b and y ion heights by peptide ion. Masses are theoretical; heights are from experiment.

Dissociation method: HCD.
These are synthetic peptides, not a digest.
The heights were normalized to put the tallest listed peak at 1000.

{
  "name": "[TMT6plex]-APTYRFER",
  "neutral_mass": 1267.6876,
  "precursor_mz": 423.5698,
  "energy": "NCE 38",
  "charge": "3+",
  "data": [[175.119,540,"y1"],[226.119,20,"y3++"],[301.207,1000,"b1"],[304.162,120,"y2"],[385.701,50,"y5++"],[398.260,40,"b2"],[409.740,150,"b5++"],[436.225,30,"y6++"],[451.230,390,"y3"],[483.274,20,"b6++"],[484.751,430,"y7++"],[499.308,370,"b3"],[547.795,110,"b7++"],[662.371,50,"b4"],[968.495,20,"y7"]]
}

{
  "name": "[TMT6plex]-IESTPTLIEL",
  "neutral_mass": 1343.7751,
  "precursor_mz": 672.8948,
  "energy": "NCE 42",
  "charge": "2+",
  "data": [[132.102,140,"y1"],[261.145,30,"y2"],[343.254,180,"b1"],[472.297,290,"b2"],[559.329,290,"b3"],[660.377,1000,"b4"],[786.461,20,"y7"],[858.477,700,"b6"],[971.561,210,"b7"],[1084.645,20,"b8"]]
}

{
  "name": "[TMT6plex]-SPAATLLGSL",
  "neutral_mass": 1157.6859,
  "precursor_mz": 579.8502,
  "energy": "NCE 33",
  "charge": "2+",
  "data": [[132.102,140,"y1"],[219.134,250,"y2"],[276.155,70,"y3"],[317.202,80,"b1"],[389.239,60,"y4"],[485.292,60,"b3"],[556.329,190,"b4"],[657.377,810,"b5"],[770.461,1000,"b6"],[883.545,300,"b7"],[940.567,100,"b8"]]
}

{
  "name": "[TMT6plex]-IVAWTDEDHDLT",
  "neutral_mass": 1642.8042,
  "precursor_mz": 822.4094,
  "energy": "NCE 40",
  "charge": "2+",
  "data": [[120.066,10,"y1"],[343.254,1000,"b1"],[442.323,740,"b2"],[485.235,50,"y4"],[513.360,990,"b3"],[648.825,100,"b9++"],[699.439,360,"b4"],[706.338,160,"b10++"],[800.487,140,"b5"],[915.514,390,"b6"],[1044.556,120,"b7"],[1159.583,520,"b8"]]
}

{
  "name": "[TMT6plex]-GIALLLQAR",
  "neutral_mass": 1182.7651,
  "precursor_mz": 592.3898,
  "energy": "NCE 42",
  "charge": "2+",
  "data": [[175.119,630,"y1"],[246.156,120,"y2"],[287.192,350,"b1"],[374.215,80,"y3"],[400.276,250,"b2"],[471.313,530,"b3"],[487.299,90,"y4"],[584.397,1000,"b4"],[600.383,90,"y5"],[697.481,740,"b5"],[713.467,90,"y6"],[784.504,190,"y7"],[810.565,220,"b6"],[897.588,60,"y8"],[938.624,60,"b7"]]
}

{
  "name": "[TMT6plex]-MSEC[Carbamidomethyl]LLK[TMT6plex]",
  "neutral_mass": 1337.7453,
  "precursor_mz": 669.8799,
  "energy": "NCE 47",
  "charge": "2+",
  "data": [[361.211,790,"b1"],[376.276,1000,"y1"],[448.243,440,"b2"],[489.360,360,"y2"],[577.285,590,"b3"],[602.444,100,"y3"],[737.316,600,"b4"],[762.474,70,"y4"],[850.400,140,"b5"],[963.484,30,"b6"]]
}

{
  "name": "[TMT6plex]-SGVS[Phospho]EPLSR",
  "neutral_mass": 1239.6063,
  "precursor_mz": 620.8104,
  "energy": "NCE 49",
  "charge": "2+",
  "data": [[175.119,980,"y1"],[262.151,180,"y2"],[317.202,240,"b1"],[374.224,390,"b2"],[375.235,70,"y3"],[472.288,1000,"y4"],[473.292,460,"b3"],[601.330,40,"y5"]]
}

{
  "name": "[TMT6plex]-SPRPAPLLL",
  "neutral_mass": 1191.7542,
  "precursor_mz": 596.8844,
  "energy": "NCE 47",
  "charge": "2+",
  "data": [[132.102,137,"y1"],[245.186,294,"y2"],[317.202,1000,"b1"],[334.208,78,"b4++"],[369.727,196,"b5++"],[418.253,471,"b6++"],[455.323,235,"y4"],[474.795,196,"b7++"],[531.337,59,"b8++"],[570.356,157,"b3"],[623.413,98,"y6"],[667.409,39,"b4"],[738.446,78,"b5"],[835.499,59,"b6"],[876.567,235,"y8"],[948.583,39,"b7"]]
}

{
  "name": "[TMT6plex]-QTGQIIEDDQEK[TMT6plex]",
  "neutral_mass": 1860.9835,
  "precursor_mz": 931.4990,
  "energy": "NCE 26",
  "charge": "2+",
  "data": [[358.229,440,"b1"],[376.276,400,"y1"],[459.276,250,"b2"],[505.318,100,"y2"],[516.298,140,"b3"],[633.377,1000,"y3"],[644.357,280,"b4"],[748.404,650,"y4"],[757.441,510,"b5"],[863.431,260,"y5"],[870.525,340,"b6"],[992.473,360,"y6"],[999.567,260,"b7"],[1105.557,440,"y7"],[1114.594,590,"b8"],[1218.641,200,"y8"],[1229.621,750,"b9"],[1357.680,90,"b10"],[1403.722,250,"y10"],[1486.722,260,"b11"],[1504.769,470,"y11"]]
}

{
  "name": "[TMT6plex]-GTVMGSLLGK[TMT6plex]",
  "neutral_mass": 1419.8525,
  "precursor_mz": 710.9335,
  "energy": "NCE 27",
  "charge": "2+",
  "data": [[287.192,210,"b1"],[376.276,360,"y1"],[388.239,460,"b2"],[433.297,1000,"y2"],[487.308,710,"b3"],[546.381,450,"y3"],[618.348,600,"b4"],[659.465,200,"y4"],[675.370,230,"b5"],[746.497,200,"y5"],[762.402,240,"b6"],[803.519,550,"y6"],[875.486,270,"b7"],[934.559,410,"y7"],[988.570,340,"b8"],[1033.628,160,"y8"],[1045.591,100,"b9"]]
}

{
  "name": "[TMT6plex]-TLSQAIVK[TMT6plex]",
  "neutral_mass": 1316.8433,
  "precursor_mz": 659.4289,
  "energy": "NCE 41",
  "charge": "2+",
  "data": [[331.218,660,"b1"],[376.276,1000,"y1"],[444.302,380,"b2"],[475.344,430,"y2"],[531.334,200,"b3"],[588.428,240,"y3"],[730.430,600,"b5"],[787.524,90,"y5"],[843.514,380,"b6"],[874.556,160,"y6"],[942.582,190,"b7"],[987.640,120,"y7"]]
}

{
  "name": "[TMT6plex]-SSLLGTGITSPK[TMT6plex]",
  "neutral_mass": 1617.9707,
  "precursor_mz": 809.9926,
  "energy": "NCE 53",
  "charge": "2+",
  "data": [[317.202,690,"b1"],[376.276,100,"y1"],[404.234,1000,"b2"],[473.328,250,"y2"],[517.318,380,"b3"],[560.361,20,"y3"],[630.402,110,"b4"],[661.408,10,"y4"],[687.424,90,"b5"],[788.472,30,"b6"],[845.493,30,"b7"]]
}